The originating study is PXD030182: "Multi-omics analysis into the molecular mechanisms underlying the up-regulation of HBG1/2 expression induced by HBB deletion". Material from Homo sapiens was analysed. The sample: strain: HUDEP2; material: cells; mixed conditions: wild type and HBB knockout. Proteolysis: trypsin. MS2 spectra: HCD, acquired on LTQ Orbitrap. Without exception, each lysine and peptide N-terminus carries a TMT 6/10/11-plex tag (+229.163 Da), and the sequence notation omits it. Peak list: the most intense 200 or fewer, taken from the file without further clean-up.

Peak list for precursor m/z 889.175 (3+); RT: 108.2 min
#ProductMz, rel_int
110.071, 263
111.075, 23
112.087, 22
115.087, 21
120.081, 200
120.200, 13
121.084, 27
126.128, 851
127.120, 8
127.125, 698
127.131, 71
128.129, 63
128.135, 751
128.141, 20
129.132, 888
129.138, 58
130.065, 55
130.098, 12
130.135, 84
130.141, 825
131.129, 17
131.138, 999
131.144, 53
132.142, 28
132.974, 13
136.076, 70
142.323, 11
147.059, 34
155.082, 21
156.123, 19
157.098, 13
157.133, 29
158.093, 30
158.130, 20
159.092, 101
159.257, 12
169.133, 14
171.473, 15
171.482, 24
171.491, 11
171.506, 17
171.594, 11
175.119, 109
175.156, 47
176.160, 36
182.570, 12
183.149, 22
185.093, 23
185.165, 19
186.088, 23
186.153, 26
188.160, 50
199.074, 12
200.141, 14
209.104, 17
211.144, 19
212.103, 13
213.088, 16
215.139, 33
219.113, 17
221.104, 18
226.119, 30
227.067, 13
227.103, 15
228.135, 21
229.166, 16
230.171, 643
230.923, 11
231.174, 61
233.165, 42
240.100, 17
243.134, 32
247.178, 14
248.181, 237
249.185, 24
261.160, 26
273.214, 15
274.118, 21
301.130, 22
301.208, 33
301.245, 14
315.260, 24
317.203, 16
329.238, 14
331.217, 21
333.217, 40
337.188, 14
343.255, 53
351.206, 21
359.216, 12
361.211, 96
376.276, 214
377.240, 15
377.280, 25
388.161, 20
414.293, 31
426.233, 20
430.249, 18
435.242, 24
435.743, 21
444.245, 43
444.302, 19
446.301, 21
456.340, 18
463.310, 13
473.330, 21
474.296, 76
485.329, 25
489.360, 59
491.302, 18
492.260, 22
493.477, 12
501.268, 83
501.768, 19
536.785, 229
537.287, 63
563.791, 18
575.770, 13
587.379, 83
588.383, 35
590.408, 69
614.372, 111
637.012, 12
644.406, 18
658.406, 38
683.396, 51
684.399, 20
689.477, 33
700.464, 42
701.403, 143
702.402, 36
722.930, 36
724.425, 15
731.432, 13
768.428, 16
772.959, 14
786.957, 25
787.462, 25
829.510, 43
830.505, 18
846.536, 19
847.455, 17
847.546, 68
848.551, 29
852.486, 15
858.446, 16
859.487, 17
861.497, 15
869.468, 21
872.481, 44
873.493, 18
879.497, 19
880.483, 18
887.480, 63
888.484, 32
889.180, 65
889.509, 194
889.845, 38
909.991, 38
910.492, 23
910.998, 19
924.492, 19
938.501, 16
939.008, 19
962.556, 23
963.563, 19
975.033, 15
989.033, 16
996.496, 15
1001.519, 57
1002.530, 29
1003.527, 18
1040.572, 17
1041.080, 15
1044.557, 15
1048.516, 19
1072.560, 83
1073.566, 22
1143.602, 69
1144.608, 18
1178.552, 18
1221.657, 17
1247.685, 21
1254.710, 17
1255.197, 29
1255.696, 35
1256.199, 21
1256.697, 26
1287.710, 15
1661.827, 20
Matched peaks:
reporter	126.128
reporter	127.120
reporter	127.125
reporter	127.131
reporter	128.129
reporter	128.135
reporter	128.141
reporter	129.132
reporter	129.138
reporter	130.135
reporter	130.141
reporter	131.138
reporter	131.144
reporter 13C	132.142
tag ion	230.171
tag ion 13C	231.174
a1	333.217
b1	361.211
y1	376.276
y1 13C	377.280
a2	446.301
b2	474.296
y2	489.360
b3	587.379
b3 13C	588.383
y3	590.408
b7 2+	658.406
y4	689.477
b4	700.464
b8 2+	722.930
b9 2+	786.957
b9 2+ 13C	787.462
b5	829.510
y6	847.546
y6 13C	848.551
b10 2+	852.486
parent 3+	889.180
parent 3+ 13C	889.509
parent 3+ 13C2	889.845
b11 2+	909.991
b11 2+ 13C	910.492
b11 2+ 13C2	910.998
b12 2+	938.501
b12 2+ 13C	939.008
b13 2+	989.033
Matches: {"MLLLEKEEQMDGTVTLK": "near certain"}
Modified residues: only the fixed ones
Molecular formula: C109[13C]12H208N23[15N]3O35S2
Calculated monoisotopic mass: 2664.5050 Da
Bonds covered: 15 of 16
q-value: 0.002
Protein: DNA damage-binding protein 1 (DDB1, Q16531)
Position in protein: 282-298
Cleavage: one end was not made by the enzyme